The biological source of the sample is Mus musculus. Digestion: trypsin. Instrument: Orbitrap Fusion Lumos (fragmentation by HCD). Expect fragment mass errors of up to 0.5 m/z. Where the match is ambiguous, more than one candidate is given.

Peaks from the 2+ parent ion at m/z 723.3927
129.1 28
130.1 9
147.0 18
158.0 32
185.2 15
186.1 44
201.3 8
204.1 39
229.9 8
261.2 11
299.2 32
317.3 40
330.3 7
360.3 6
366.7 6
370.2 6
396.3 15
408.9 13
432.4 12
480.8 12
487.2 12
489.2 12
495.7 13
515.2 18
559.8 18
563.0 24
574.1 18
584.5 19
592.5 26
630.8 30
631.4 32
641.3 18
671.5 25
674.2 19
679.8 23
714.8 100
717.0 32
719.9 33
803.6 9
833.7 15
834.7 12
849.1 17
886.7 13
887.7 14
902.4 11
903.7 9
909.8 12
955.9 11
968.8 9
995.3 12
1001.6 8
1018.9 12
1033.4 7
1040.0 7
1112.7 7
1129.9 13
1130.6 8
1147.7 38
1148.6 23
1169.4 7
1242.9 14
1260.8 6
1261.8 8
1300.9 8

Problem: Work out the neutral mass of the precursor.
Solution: Evaluating 2 × (m/z − 1.00728) gives 1444.771 Da.

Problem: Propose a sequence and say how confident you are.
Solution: NAINMKDVKDLGK
P(correct): 99%
Other contenders: none

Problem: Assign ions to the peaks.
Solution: 147.0 (y1), 204.1 (y2), 317.3 (y3), 432.4 (y4), 330.3 (y6^2), 902.4 (y8), 1033.4 (y9), 1147.7 (y10), 1260.8 (y11), 630.8 (y11^2), 186.1 (b2), 299.2 (b3), 886.7 (b8), 129.1 (y1-H2O), 1130.6 (y10-NH3), 396.3 (b4-NH3), 1112.7 (b10-NH3), 158.0 (a2), 714.8 (parent-H2O^2), 1148.6 (y10 13C)